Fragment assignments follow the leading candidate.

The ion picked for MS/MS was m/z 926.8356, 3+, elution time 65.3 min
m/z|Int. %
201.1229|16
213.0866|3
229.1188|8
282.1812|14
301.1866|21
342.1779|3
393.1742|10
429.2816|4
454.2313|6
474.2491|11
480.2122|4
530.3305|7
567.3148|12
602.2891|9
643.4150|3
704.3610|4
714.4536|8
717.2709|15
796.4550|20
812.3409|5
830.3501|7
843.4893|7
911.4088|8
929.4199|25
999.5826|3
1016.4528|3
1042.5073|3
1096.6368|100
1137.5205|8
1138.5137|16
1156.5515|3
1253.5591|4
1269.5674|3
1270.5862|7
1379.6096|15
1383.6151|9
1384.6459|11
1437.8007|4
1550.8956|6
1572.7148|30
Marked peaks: 201.1229 is b2 | 213.0866 is int. PD | 229.1188 is int. DL | 282.1812 is b3-H2O | 301.1866 is y3 | 342.1779 is int. LNN | 429.2816 is y4 | 454.2313 is int. PGVEA | 530.3305 is y5 | 567.3148 is int. PGVEAL | 643.4150 is y6 | 714.4536 is y7 | 843.4893 is y8 | 999.5826 is y10 | 1016.4528 is b11 | 1096.6368 is y11 | 1437.8007 is y14 | 1550.8956 is y15
Sequence: VTVPDSSGTGDLVLNNLPGVEALTKPGK, 90%
Elemental formula: C121H204N32O42
Mass error: +1.4 ppm
Bonds covered: 12 of 27
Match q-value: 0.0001
Residues whose order the peaks leave open: V1-T2, V3-D11, L12-V13, N15-L17, G19-V20, P26-K28

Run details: The sample was obtained from Schistosoma mansoni. Enzyme: trypsin.